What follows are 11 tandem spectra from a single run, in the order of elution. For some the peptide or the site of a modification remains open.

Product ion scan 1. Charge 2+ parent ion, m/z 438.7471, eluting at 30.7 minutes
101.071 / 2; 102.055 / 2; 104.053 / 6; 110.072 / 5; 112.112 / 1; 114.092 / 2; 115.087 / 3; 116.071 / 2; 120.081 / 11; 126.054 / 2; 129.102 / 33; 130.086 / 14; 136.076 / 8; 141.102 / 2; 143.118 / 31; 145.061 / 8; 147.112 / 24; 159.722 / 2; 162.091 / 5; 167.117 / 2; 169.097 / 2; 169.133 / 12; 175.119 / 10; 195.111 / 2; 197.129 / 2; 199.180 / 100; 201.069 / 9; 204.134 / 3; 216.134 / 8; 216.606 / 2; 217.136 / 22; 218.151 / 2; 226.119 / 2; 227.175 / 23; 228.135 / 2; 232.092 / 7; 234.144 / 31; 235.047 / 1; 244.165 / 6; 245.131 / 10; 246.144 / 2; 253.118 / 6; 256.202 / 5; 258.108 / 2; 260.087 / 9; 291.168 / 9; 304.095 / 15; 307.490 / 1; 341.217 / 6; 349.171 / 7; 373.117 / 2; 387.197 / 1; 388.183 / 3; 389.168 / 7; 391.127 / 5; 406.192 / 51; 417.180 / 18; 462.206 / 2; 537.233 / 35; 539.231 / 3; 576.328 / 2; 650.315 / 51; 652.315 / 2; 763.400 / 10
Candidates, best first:
1) IIIMD(cam)SK (0.75)
Peak annotations: [(147.112, "y1"), (234.144, "y2"), (406.192, "y3"), (537.233, "y4"), (650.315, "y5"), (763.400, "y6"), (227.175, "b2"), (129.102, "y1-H2O"), (130.086, "y1-NH3"), (216.134, "y2-H2O"), (388.183, "y3-H2O"), (389.168, "y3-NH3"), (199.180, "a2"), (217.136, "internal IM-CO"), (232.092, "internal D(cam)S-CO"), (245.131, "internal IM"), (260.087, "internal D(cam)S"), (304.095, "internal MD(cam)"), (373.117, "internal MD(cam)S-H2O"), (391.127, "internal MD(cam)S"), (417.180, "internal IMD(cam)"), (104.053, "immonium M")]

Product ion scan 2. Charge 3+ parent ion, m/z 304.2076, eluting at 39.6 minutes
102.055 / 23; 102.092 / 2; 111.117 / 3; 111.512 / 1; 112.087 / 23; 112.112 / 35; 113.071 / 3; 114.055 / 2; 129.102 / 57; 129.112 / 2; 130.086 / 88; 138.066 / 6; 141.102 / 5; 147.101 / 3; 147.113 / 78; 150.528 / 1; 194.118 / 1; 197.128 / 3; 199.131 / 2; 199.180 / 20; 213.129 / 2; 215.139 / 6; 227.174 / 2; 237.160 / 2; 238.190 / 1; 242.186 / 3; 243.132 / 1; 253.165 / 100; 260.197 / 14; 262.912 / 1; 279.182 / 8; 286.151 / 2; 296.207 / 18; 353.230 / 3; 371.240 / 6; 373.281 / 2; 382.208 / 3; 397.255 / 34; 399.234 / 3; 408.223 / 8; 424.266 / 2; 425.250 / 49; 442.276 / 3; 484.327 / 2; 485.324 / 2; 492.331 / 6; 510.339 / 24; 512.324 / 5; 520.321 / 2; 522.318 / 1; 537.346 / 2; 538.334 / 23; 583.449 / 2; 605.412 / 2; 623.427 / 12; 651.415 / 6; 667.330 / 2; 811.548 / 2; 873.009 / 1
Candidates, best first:
1) (+26)-IREILIK (0.80)
Peak annotations: [(147.113, "y1"), (260.197, "y2"), (373.281, "y3"), (296.207, "b2"), (425.250, "b3"), (213.129, "b3²⁺"), (538.334, "b4"), (651.415, "b5"), (129.102, "y1-H2O"), (130.086, "y1-NH3"), (242.186, "y2-H2O"), (279.182, "b2-NH3"), (408.223, "b3-NH3"), (520.321, "b4-H2O"), (112.112, "a1"), (397.255, "a3"), (510.339, "a4"), (623.427, "a5"), (199.180, "internal IL-CO"), (215.139, "internal EI-CO"), (227.174, "internal IL"), (243.132, "internal EI"), (286.151, "internal RE"), (399.234, "internal REI"), (102.055, "immonium E"), (112.087, "immonium R-NH3"), (129.112, "immonium R")]

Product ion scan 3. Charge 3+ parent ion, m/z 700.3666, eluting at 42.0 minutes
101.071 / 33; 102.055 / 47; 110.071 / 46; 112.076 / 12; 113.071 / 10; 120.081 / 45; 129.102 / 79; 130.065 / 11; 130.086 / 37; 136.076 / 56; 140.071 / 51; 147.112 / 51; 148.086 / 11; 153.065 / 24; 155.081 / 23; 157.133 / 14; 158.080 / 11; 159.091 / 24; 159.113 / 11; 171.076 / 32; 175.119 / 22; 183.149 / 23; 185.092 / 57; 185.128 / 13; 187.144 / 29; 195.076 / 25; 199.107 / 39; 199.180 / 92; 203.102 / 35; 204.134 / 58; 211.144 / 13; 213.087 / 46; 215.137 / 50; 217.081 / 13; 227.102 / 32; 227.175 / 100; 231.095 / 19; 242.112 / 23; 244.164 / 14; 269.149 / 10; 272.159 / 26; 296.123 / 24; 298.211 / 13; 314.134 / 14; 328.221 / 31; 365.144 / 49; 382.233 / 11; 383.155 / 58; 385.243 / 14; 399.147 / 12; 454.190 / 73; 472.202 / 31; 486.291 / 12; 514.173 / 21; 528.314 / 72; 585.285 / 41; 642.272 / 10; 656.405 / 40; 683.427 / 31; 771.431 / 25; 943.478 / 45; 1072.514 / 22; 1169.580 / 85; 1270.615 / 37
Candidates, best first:
1) ETTSAILITPEGDDKPGAVGK (0.99)
Matched intensity: 43% | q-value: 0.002 | Specificity: one end was not made by the enzyme
Peak annotations: [(147.112, "y1"), (204.134, "y2"), (528.314, "y6"), (656.405, "y7"), (771.431, "y8"), (943.478, "y10"), (1072.514, "y11"), (1169.580, "y12"), (585.285, "y12²⁺"), (1270.615, "y13"), (231.095, "b2"), (129.102, "y1-H2O"), (130.086, "y1-NH3"), (213.087, "b2-H2O"), (314.134, "b3-H2O"), (472.202, "b5-H2O"), (102.055, "a1"), (203.102, "a2"), (272.159, "internal SAI"), (298.211, "internal AIL"), (328.221, "internal LIT"), (385.243, "internal SAIL"), (399.147, "internal PEGD"), (514.173, "internal PEGDD"), (642.272, "internal PEGDDK")]

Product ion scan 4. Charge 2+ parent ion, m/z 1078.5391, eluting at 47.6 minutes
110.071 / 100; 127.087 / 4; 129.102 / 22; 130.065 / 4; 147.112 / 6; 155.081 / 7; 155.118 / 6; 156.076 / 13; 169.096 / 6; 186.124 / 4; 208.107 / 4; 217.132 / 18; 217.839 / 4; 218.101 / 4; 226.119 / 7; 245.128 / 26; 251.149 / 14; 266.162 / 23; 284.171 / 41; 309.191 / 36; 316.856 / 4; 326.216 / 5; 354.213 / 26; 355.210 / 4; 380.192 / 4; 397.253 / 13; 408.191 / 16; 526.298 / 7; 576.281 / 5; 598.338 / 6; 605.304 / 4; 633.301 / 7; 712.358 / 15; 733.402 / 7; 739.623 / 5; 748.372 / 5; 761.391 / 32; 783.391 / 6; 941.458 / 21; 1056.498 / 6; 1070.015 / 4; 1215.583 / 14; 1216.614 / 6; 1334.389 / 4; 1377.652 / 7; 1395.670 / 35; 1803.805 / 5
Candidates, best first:
1) KGPAPFYPLEDGTAGEQ(deam)LHK (0.99)
Matched intensity: 82% | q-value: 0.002
Peak annotations: [(147.112, "y1"), (284.171, "y2"), (397.253, "y3"), (526.298, "y4"), (712.358, "y6"), (783.391, "y7"), (941.458, "y9"), (1056.498, "y10"), (1395.670, "y13"), (186.124, "b2"), (354.213, "b4"), (598.338, "b6"), (761.391, "b7"), (1215.583, "b11"), (129.102, "y1-H2O"), (266.162, "y2-H2O"), (1377.652, "y13-H2O"), (169.096, "b2-NH3"), (326.216, "a4"), (733.402, "a7"), (1070.015, "precursor-NH3²⁺"), (127.087, "internal GP-CO"), (155.081, "internal GP"), (217.132, "internal PF-CO"), (226.119, "internal GPA"), (245.128, "internal PF"), (251.149, "internal LH"), (380.192, "internal Q(deam)LH"), (408.191, "internal PFY"), (576.281, "internal PAPFY"), (110.071, "immonium H")]

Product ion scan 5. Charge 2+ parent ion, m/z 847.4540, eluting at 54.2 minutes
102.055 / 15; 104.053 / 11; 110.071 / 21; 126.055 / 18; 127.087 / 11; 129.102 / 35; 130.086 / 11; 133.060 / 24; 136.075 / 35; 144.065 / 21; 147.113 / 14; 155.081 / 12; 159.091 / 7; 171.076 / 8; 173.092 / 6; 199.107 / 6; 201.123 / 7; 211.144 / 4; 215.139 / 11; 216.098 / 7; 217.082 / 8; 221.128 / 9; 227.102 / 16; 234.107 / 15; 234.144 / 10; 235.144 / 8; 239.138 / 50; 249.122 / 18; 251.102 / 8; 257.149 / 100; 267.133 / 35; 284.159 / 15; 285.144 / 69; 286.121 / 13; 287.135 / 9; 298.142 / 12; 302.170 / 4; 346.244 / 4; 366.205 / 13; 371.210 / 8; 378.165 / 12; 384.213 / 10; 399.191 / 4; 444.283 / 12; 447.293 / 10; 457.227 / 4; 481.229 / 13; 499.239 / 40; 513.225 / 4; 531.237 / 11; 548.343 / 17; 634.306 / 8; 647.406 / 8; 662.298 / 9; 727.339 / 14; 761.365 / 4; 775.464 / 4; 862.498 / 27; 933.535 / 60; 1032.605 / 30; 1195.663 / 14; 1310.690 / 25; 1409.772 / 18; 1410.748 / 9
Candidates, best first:
1) (ac)-EIVDYVASQVTTAKK (0.60)
Peak annotations: [(147.113, "y1"), (346.244, "y3"), (447.293, "y4"), (548.343, "y5"), (647.406, "y6"), (775.464, "y7"), (862.498, "y8"), (933.535, "y9"), (1032.605, "y10"), (1195.663, "y11"), (1310.690, "y12"), (1409.772, "y13"), (285.144, "b2"), (384.213, "b3"), (499.239, "b4"), (662.298, "b5"), (761.365, "b6"), (129.102, "y1-H2O"), (130.086, "y1-NH3"), (267.133, "b2-H2O"), (366.205, "b3-H2O"), (481.229, "b4-H2O"), (144.065, "a1"), (257.149, "a2"), (634.306, "a5"), (155.081, "internal TA-H2O"), (173.092, "internal TA"), (201.123, "internal VT"), (216.098, "internal SQ"), (284.159, "internal VTT-H2O"), (287.135, "internal ASQ"), (302.170, "internal VTT"), (378.165, "internal VDY"), (102.055, "immonium E"), (136.075, "immonium Y")]

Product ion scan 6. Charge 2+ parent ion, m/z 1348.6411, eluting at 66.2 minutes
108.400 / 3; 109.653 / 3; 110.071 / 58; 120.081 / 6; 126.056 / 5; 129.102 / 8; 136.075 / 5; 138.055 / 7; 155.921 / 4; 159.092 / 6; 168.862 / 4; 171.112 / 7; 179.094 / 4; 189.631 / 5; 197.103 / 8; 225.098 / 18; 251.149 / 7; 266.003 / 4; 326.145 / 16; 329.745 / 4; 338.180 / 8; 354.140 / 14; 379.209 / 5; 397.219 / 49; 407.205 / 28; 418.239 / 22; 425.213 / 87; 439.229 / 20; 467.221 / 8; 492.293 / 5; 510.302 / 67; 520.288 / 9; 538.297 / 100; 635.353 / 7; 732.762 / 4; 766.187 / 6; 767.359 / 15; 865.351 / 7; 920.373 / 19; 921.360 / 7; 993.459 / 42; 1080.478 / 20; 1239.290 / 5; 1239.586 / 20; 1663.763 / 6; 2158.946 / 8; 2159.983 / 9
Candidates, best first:
1) VTSHLPPGFNEYDFVPESFDRDK (0.90)
Matched intensity: 78% | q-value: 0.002 | Specificity: one end was not made by the enzyme
Peak annotations: [(418.239, "y3"), (767.359, "y6"), (993.459, "y8"), (1239.586, "y10"), (2158.946, "y18"), (425.213, "b4"), (538.297, "b5"), (635.353, "b6"), (129.102, "y1-H2O"), (407.205, "b4-H2O"), (520.288, "b5-H2O"), (397.219, "a4"), (510.302, "a5"), (197.103, "internal SH-CO"), (225.098, "internal SH"), (251.149, "internal HL"), (326.145, "internal TSH"), (338.180, "internal SHL"), (439.229, "internal TSHL"), (110.071, "immonium H"), (120.081, "immonium F"), (136.075, "immonium Y")]

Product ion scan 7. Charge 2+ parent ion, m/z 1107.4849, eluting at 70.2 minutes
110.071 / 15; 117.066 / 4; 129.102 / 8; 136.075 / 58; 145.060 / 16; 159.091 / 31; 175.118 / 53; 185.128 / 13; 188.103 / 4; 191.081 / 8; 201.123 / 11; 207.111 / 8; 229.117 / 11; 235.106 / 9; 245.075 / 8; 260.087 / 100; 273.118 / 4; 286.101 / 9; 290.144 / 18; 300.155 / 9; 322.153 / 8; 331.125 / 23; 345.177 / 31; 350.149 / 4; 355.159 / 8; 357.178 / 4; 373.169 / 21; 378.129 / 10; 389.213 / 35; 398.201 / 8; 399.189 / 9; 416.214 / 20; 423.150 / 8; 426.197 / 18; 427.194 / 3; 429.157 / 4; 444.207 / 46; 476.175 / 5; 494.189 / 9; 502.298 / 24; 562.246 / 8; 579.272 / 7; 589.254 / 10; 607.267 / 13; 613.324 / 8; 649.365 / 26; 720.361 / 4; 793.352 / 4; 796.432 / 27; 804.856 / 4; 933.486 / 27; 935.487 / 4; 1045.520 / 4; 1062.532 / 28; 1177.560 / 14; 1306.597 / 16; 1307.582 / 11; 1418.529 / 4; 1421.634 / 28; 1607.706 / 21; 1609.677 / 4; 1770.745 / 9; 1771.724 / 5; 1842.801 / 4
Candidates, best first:
1) SGDIAYWDEDEHFFIVDR (0.50)
2) SGDLAYWDEDEHFFIVDR (0.50)
Peak annotations, assuming the first: [(175.118, "y1"), (290.144, "y2"), (389.213, "y3"), (502.298, "y4"), (649.365, "y5"), (796.432, "y6"), (933.486, "y7"), (1062.532, "y8"), (1177.560, "y9"), (1306.597, "y10"), (1421.634, "y11"), (1607.706, "y12"), (145.060, "b2"), (260.087, "b3"), (373.169, "b4"), (444.207, "b5"), (607.267, "b6"), (793.352, "b7"), (1418.529, "b12"), (273.118, "y2-NH3"), (355.159, "b4-H2O"), (426.197, "b5-H2O"), (589.254, "b6-H2O"), (117.066, "a2"), (345.177, "a4"), (416.214, "a5"), (579.272, "a6"), (185.128, "internal IA"), (201.123, "internal DI-CO"), (207.111, "internal AY-CO"), (229.117, "internal DI"), (235.106, "internal AY"), (245.075, "internal DE"), (300.155, "internal DIA"), (322.153, "internal YW-CO"), (350.149, "internal YW"), (357.178, "internal GDIA"), (110.071, "immonium H"), (136.075, "immonium Y"), (159.091, "immonium W")]

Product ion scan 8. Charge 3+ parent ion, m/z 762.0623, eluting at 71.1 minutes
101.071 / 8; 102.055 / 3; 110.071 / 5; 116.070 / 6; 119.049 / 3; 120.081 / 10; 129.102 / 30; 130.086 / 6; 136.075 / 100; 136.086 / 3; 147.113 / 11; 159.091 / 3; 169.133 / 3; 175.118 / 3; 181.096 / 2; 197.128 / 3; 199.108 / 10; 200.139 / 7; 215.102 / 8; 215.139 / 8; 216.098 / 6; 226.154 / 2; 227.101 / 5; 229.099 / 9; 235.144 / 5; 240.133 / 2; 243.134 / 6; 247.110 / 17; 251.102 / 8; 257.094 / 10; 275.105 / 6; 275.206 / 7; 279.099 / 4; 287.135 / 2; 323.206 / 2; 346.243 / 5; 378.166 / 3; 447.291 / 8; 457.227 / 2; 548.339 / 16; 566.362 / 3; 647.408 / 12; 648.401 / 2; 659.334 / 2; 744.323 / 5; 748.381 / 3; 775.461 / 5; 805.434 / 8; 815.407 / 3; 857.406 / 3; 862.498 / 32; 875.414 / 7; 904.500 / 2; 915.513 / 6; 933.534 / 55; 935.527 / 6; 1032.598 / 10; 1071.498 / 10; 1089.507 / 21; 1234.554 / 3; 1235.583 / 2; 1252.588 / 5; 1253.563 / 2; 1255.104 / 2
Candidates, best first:
1) (ac)-TMTEKEIVDYVASQVTTAKK (0.90)
Matched intensity: 80%
Peak annotations: [(147.113, "y1"), (275.206, "y2"), (346.243, "y3"), (447.291, "y4"), (548.339, "y5"), (647.408, "y6"), (775.461, "y7"), (862.498, "y8"), (933.534, "y9"), (1032.598, "y10"), (275.105, "b2"), (875.414, "b7"), (1089.507, "b9"), (129.102, "y1-H2O"), (130.086, "y1-NH3"), (915.513, "y9-H2O"), (257.094, "b2-H2O"), (744.323, "b6-H2O"), (857.406, "b7-H2O"), (1071.498, "b9-H2O"), (1234.554, "b10-H2O"), (116.070, "a1"), (247.110, "a2"), (200.139, "internal AK"), (215.102, "internal VD"), (215.139, "internal EI-CO"), (216.098, "internal SQ"), (243.134, "internal EI"), (251.102, "internal DY-CO"), (279.099, "internal DY"), (287.135, "internal ASQ"), (378.166, "internal VDY"), (457.227, "internal EIVD"), (101.071, "immonium Q"), (102.055, "immonium E"), (136.075, "immonium Y")]

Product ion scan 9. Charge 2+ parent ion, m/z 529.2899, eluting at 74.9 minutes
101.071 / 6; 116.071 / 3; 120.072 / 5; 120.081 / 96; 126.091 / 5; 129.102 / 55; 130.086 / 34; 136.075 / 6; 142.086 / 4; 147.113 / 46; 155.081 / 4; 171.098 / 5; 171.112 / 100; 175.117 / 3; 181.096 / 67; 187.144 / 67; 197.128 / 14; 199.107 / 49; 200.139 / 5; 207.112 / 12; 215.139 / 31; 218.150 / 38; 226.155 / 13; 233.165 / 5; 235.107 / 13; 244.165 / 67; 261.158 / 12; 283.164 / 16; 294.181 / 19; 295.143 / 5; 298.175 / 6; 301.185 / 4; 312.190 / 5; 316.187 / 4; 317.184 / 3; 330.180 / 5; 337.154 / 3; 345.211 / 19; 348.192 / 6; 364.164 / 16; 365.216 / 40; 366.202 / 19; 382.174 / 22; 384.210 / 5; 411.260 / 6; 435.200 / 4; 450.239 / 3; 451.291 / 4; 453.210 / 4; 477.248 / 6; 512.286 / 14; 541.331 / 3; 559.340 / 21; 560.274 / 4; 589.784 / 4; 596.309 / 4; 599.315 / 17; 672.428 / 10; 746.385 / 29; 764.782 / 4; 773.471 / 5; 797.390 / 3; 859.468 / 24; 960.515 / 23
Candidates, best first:
1) PTLFSFFAK (0.99)
Matched intensity: 75% | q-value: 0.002 | Specificity: one end was not made by the enzyme
Peak annotations: [(147.113, "y1"), (218.150, "y2"), (365.216, "y3"), (512.286, "y4"), (599.315, "y5"), (746.385, "y6"), (859.468, "y7"), (960.515, "y8"), (199.107, "b2"), (312.190, "b3"), (129.102, "y1-H2O"), (130.086, "y1-NH3"), (200.139, "y2-H2O"), (348.192, "y3-NH3"), (181.096, "b2-H2O"), (294.181, "b3-H2O"), (171.112, "a2"), (187.144, "internal TL-CO"), (197.128, "internal TL-H2O"), (207.112, "internal FS-CO"), (215.139, "internal TL"), (233.165, "internal LF-CO"), (235.107, "internal FS"), (261.158, "internal LF"), (295.143, "internal FF"), (364.164, "internal FSF-H2O"), (382.174, "internal FSF"), (453.210, "internal SFFA"), (120.081, "immonium F")]

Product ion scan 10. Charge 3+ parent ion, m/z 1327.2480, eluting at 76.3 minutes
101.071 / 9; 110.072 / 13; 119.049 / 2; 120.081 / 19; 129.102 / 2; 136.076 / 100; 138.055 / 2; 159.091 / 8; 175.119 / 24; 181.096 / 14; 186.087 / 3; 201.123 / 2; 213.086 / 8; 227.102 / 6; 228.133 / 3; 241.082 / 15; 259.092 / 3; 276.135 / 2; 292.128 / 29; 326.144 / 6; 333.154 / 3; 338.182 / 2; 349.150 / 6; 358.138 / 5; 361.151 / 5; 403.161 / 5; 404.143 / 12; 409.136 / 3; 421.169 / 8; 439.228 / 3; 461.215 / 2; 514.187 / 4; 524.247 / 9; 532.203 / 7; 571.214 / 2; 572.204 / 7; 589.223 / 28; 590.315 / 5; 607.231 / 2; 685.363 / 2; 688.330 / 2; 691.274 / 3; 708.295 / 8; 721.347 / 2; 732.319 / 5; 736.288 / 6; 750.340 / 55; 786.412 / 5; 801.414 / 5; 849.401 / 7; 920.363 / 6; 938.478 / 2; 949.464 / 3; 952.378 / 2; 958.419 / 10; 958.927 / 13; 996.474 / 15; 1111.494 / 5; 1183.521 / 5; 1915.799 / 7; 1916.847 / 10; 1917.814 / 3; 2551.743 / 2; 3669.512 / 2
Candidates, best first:
1) (ac)-TDYQGFQSM(ox)YTFVTSHLPPGFNEYDFVPESFDR (0.30)
Peak annotations: [(175.119, "y1"), (524.247, "y4"), (750.340, "y6"), (849.401, "y7"), (996.474, "y8"), (1111.494, "y9"), (958.419, "y16²⁺"), (259.092, "b2"), (607.231, "b5"), (732.319, "y6-H2O"), (241.082, "b2-H2O"), (404.143, "b3-H2O"), (532.203, "b4-H2O"), (589.223, "b5-H2O"), (736.288, "b6-H2O"), (952.378, "b8-NH3"), (186.087, "internal QG"), (201.123, "internal VT"), (227.102, "internal PE"), (276.135, "internal FQ"), (292.128, "internal YQ"), (326.144, "internal TSH"), (333.154, "internal QGF"), (338.182, "internal SHL"), (349.150, "internal YQG"), (439.228, "internal TSHL"), (461.215, "internal QGFQ"), (708.295, "internal PGFNEY"), (101.071, "immonium Q"), (110.072, "immonium H"), (120.081, "immonium F"), (136.076, "immonium Y"), (958.927, "y16²⁺ isotope")]

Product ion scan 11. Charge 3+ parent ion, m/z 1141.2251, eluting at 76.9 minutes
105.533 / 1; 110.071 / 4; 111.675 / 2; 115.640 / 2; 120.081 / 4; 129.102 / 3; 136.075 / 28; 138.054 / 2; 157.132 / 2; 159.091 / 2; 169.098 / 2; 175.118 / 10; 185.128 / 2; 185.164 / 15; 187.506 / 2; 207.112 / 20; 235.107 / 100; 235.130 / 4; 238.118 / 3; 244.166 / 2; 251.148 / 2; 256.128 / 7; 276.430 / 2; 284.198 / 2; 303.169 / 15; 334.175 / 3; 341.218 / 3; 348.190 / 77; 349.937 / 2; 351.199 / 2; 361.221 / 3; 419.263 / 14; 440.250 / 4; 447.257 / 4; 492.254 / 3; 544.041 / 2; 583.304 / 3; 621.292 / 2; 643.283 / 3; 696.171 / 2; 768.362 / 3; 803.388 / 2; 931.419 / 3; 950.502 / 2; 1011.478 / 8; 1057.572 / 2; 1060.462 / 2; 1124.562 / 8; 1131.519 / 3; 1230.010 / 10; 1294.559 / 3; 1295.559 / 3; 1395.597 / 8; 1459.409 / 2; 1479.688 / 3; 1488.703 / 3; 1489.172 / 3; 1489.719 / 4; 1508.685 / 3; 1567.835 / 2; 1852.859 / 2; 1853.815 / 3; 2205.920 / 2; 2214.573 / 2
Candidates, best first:
1) YALVPGTIAFTDAHIEVN(deam)ITYAEYFEMSVR (0.75)
2) YALVPGTIAFTDAHIEVNITYAEYFEMSVR at M+1 (0.15)
Peak annotations, assuming the first: [(175.118, "y1"), (361.221, "y3"), (492.254, "y4"), (621.292, "y5"), (768.362, "y6"), (931.419, "y7"), (1060.462, "y8"), (1131.519, "y9"), (1294.559, "y10"), (1395.597, "y11"), (1508.685, "y12"), (235.107, "b2"), (348.190, "b3"), (447.257, "b4"), (238.118, "y4-NH3²⁺"), (1295.559, "y22-NH3²⁺"), (1479.688, "y26-NH3²⁺"), (207.112, "a2"), (419.263, "a4"), (157.132, "internal AL-CO"), (185.128, "internal AL"), (251.148, "internal HI"), (256.128, "internal PGT"), (110.071, "immonium H"), (120.081, "immonium F"), (136.075, "immonium Y")]

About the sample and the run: Digestion of the proteins employed trypsin. For these measurements the instrument was Q Exactive and fragmentation was done by HCD.